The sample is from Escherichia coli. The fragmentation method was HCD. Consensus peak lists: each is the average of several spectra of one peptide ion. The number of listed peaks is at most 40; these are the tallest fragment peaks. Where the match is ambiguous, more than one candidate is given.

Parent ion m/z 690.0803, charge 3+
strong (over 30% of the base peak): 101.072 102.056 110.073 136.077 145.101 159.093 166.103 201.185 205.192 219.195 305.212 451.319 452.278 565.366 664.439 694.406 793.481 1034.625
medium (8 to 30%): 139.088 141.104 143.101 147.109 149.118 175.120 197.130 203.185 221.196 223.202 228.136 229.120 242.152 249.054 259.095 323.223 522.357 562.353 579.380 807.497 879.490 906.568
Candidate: [+304.2054]-FIVELQVQLDQK[+304.2054]
Match confidence: very high
Competing matches: none in contention
Calculated monoisotopic mass: 2067.2189 Da
Explained intensity: 44%
Cleavages seen: 10 of 11
Order not shown by the fragments: V7-Q8
Assigned peaks: 101.072 = Imm-Q; 102.056 = Imm-E; 305.212 = tag ion; 451.319 = y1; 452.278 = b1; 562.353 = y2-17; 565.366 = b2; 579.380 = y2; 664.439 = b3; 694.406 = y3; 793.481 = b4; 807.497 = y4; 906.568 = b5; 1034.625 = b6